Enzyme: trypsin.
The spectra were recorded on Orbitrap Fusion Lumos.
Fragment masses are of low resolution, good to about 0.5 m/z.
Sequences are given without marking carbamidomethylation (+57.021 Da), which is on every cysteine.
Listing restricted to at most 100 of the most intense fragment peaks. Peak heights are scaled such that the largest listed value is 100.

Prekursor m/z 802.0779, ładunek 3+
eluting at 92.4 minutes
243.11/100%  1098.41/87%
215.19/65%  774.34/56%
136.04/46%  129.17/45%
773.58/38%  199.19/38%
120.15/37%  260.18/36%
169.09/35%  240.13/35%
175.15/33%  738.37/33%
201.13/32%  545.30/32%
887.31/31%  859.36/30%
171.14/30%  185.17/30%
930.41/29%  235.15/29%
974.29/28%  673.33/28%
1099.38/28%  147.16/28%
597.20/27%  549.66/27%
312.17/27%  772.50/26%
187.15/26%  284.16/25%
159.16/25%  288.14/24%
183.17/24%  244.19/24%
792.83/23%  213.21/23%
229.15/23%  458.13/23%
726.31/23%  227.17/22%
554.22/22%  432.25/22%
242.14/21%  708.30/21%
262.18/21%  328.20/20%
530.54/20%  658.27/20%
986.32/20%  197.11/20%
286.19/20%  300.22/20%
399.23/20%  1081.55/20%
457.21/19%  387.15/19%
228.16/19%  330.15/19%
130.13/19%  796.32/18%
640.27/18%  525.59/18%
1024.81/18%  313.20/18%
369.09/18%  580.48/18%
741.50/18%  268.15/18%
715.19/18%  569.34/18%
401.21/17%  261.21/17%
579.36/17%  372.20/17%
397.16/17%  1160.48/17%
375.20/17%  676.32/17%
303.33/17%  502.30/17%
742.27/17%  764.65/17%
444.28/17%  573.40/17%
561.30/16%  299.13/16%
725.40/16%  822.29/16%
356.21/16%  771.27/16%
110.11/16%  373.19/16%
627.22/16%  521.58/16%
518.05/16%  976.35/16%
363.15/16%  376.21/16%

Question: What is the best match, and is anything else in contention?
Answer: M[+15.9949]NTISILSTTDLPAAWQIEQR
Estimated probability: 99%

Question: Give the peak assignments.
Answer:
ion	m/z
immonium W	159.16
y1	175.15
b3	363.15
y3	432.25
b4-H2O	458.13
y4	545.30
b6-H2O	658.27
y5	673.33
b6	676.32
b14^2+	738.37
b15^2+	773.58
precursor-H2O^3+	796.32
y6	859.36
y7	930.41
y9	1098.41
y9 13C	1099.38

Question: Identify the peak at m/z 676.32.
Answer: m/z 676.32: b6, the first 6 residues (MNTISI), charge 1+.

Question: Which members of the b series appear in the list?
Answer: b3, b6, b14 and b15.

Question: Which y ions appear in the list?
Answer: y1, y3, y4, y5, y6, y7 and y9.